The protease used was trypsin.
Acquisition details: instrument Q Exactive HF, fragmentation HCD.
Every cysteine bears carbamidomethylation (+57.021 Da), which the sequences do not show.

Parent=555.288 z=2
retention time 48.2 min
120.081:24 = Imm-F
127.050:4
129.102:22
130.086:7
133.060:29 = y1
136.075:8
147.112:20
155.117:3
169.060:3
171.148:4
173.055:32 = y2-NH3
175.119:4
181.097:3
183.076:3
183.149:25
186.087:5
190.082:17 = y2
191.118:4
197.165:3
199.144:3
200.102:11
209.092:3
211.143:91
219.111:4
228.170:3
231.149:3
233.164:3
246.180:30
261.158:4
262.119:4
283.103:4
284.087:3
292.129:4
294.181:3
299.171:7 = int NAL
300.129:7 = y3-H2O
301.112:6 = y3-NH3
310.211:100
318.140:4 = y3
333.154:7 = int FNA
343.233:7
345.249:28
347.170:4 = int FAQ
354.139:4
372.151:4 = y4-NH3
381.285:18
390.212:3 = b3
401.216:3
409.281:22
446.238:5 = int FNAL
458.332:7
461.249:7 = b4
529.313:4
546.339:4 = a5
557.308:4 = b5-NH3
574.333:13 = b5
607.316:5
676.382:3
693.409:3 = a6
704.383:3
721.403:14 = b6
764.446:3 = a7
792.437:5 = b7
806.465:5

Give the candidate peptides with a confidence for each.
KFNALFAQGN
Reliability: very strong
Also possible: none close